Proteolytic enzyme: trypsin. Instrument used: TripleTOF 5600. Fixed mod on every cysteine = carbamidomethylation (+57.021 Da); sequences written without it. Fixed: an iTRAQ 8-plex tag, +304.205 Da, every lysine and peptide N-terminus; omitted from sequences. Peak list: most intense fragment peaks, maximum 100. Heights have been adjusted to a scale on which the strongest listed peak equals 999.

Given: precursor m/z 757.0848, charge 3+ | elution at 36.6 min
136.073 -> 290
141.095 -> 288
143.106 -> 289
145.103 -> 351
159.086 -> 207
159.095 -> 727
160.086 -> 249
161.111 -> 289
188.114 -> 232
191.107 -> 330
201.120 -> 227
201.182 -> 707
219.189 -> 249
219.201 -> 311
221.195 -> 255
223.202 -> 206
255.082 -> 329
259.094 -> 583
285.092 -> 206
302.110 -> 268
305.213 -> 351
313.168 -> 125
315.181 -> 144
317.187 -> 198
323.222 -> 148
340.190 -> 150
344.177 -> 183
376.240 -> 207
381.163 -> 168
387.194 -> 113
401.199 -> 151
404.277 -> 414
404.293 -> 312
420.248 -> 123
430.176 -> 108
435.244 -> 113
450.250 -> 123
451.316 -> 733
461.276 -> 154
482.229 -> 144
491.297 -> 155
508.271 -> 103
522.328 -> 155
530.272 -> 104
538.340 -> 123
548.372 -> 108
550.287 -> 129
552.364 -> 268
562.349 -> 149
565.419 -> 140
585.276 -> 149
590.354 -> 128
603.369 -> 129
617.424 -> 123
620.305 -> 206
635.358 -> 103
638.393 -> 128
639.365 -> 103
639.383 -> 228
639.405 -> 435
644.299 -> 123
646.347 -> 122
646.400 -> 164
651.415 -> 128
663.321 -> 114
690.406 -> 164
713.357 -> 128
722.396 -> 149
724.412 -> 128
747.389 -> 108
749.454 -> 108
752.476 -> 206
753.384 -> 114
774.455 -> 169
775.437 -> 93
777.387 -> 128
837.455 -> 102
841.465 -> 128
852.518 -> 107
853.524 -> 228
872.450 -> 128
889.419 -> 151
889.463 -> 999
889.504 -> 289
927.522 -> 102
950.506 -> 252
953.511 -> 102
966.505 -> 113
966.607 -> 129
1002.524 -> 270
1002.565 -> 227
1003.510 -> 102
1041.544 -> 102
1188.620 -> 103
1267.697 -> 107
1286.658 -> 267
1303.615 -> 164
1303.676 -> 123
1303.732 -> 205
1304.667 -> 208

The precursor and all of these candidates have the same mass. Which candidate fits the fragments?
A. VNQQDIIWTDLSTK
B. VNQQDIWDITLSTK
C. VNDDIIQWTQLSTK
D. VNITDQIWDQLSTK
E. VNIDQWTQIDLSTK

B, sequence VNQQDIWDITLSTK. Matches among the b and y ions: 9 for A, 12 for B, 6 for C, 5 for D and 5 for E.

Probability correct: 99%
Marked peaks:
tag ion 305.213
b(1) 404.277
y(1) 451.316
y(2) 552.364
y(3) 639.405
y(4) 752.476
y(5) 853.524
b(5)-NH3 872.450
b(5) 889.463
y(6) 966.607
b(6) 1002.565
b(7) 1188.620
y(8) 1267.697
b(8) 1303.676